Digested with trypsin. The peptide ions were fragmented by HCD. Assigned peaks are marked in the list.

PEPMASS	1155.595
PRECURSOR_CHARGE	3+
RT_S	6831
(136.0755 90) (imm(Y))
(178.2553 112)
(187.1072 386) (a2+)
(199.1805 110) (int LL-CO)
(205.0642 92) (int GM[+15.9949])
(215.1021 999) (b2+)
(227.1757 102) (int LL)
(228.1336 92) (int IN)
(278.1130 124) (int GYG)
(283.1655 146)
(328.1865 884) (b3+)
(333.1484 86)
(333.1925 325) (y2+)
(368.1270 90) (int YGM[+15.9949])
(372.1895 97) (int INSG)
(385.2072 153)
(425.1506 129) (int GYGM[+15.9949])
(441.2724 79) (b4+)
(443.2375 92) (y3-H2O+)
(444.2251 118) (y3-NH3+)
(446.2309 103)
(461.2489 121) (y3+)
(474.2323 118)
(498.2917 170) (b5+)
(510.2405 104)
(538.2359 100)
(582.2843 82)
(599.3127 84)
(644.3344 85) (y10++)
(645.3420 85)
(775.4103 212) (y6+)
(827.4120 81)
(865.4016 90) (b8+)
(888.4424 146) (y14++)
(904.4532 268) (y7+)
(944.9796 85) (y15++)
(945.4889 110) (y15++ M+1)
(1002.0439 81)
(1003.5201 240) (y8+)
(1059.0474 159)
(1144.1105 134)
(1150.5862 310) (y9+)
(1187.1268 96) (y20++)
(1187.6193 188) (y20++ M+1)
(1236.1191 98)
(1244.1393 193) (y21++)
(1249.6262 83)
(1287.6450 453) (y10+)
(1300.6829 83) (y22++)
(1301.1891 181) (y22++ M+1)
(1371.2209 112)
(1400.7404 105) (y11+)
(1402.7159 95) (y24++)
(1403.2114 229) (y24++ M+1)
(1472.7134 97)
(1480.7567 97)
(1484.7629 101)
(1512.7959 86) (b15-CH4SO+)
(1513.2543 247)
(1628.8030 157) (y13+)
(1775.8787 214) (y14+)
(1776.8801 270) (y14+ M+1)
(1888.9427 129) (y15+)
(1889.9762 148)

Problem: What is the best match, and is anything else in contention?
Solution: DVLLGYGM[+15.9949]INSGINIIFNNIHFVESNLQWK
Probability correct: 0.99

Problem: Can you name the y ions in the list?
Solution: y2, y3, y6, y7, y8, y9, y10, y11, y13, y14, y15, y20, y21, y22 and y24.

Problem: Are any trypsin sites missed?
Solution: No missed cleavages.